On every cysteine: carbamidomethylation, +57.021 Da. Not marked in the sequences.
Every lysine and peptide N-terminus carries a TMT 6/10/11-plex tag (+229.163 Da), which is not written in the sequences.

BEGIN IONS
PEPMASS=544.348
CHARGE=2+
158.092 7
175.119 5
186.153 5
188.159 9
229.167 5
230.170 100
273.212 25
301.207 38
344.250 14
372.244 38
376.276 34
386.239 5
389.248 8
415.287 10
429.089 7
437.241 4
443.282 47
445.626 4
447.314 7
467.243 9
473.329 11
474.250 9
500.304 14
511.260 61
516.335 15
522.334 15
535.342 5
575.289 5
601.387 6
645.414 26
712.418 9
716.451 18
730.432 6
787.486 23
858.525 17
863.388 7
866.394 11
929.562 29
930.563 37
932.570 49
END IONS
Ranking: {"AAATPAK": "98%"}
Elemental formula: C43[13C]8H88N10[15N]2O13 | Bond coverage: 5 of 6 | Neutral mass: 1086.681 Da | Residues the ladder does not order: T4-P5
Fragment assignments: [(230.170, "whole tag"), (273.212, "a1"), (301.207, "b1"), (344.250, "a2"), (372.244, "b2"), (376.276, "y1"), (415.287, "a3"), (443.282, "b3"), (447.314, "y2"), (535.342, "precursor-H2O++"), (645.414, "y4"), (712.418, "b6"), (716.451, "y5"), (787.486, "y6")]

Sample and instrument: This one is from Rattus norvegicus. Experimental condition: strain: INS-1E; material: cell lysate; medium: Krebs-Ringer bicarbonate HEPES buffer; multiplexed conditions: high glucose 16.7 mM and low glucose 2.5 mM at 5, 30 and 60 min. The digesting enzyme was trypsin. Analysis was carried out on LTQ Orbitrap Elite.